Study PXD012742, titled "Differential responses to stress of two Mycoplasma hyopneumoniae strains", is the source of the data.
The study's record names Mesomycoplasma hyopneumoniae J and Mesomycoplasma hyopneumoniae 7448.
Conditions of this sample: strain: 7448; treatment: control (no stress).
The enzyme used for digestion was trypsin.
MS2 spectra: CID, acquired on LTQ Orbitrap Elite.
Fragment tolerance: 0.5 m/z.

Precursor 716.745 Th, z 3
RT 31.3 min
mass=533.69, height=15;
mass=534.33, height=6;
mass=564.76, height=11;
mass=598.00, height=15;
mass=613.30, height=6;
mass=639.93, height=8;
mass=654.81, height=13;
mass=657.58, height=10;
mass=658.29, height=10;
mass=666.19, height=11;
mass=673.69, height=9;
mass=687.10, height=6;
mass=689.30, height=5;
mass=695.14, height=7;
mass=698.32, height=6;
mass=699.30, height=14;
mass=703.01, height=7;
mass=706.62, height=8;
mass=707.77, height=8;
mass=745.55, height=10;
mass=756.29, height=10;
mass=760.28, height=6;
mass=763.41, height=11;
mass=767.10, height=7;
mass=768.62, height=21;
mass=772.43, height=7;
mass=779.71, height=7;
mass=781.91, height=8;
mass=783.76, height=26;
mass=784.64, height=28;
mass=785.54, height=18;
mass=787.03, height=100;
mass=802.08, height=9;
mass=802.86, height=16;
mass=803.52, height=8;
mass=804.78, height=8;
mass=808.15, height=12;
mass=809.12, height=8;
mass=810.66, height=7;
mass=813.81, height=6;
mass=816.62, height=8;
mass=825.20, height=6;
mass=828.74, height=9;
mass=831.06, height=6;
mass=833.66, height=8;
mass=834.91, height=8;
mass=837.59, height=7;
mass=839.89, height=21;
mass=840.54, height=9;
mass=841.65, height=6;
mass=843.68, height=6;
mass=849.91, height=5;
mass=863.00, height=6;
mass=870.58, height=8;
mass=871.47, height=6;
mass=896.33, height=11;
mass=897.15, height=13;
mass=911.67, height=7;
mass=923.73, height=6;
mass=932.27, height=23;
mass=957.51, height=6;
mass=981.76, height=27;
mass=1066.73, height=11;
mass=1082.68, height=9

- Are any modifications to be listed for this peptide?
  No, nothing to report.

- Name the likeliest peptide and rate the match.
  - SVVAIIENQKPVVLENPNGK (confidence 0.99)

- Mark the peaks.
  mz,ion
598.00,y11++
639.93,b12++
658.29,y6
783.76,y14++
810.66,b15++
839.89,y15++
870.58,y8
932.27,y17++
981.76,y18++
1066.73,y10
1082.68,b10

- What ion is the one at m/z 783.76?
  m/z 783.76 is labelled y14++, which refers to the last 14 residues (ENQKPVVLENPNGK), charge 2+.